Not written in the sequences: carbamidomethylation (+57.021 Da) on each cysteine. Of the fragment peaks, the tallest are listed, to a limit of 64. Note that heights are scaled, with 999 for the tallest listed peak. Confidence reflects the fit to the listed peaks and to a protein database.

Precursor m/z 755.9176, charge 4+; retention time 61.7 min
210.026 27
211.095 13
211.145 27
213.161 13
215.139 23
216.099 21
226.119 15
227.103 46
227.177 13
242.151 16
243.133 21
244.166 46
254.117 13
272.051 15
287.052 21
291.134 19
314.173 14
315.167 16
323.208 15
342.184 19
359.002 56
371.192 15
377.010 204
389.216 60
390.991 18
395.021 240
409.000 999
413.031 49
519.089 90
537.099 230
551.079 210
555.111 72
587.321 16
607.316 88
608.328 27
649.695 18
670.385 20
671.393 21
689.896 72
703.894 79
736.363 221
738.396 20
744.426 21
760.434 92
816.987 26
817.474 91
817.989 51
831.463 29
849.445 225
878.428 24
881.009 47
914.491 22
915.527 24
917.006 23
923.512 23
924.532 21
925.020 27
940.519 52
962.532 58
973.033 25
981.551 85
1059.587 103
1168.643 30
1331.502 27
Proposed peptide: VSGGGTKVQHVKDIILQSNPLLEAFGNAK (prob. 90%)
Modifications: none | Calculated mass: 3019.6455 Da | Explained intensity: 28% | Bonds covered: 12 of 28 | Organism: Homo sapiens
Assigned peaks:
210.026 27 n/a
211.095 13 n/a
211.145 27 n/a
213.161 13 n/a
215.139 23 n/a
216.099 21 GGT internal
226.119 15 b3-H2O+
227.103 46 n/a
227.177 13 n/a
242.151 16 n/a
243.133 21 n/a
244.166 46 n/a
254.117 13 n/a
272.051 15 n/a
287.052 21 n/a
291.134 19 n/a
314.173 14 LEA internal
315.167 16 y3-NH3+
323.208 15 n/a
342.184 19 n/a
359.002 56 n/a
371.192 15 n/a
377.010 204 n/a
389.216 60 y4+
390.991 18 n/a
395.021 240 n/a
409.000 999 n/a
413.031 49 n/a
519.089 90 n/a
537.099 230 n/a
551.079 210 n/a
555.111 72 n/a
587.321 16 b7+
607.316 88 y6+
608.328 27 n/a
649.695 18 n/a
670.385 20 n/a
671.393 21 n/a
689.896 72 n/a
703.894 79 b14++
736.363 221 y7+
738.396 20 n/a
744.426 21 n/a
760.434 92 b15++
816.987 26 b16++
817.474 91 n/a
817.989 51 n/a
831.463 29 n/a
849.445 225 y8+
878.428 24 n/a
881.009 47 b17++
914.491 22 n/a
915.527 24 b18-H2O++
917.006 23 n/a
923.512 23 n/a
924.532 21 b18++
925.020 27 n/a
940.519 52 n/a
962.532 58 y9+
973.033 25 b19-NH3++
981.551 85 b19++
1059.587 103 y10+
1168.643 30 n/a
1331.502 27 n/a

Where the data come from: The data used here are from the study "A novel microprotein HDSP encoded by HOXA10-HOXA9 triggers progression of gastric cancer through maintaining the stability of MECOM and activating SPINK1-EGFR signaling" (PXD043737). Material from Homo sapiens was analysed. The sample was digested using trypsin. Mass spectrometer Q Exactive HF, fragmentation HCD.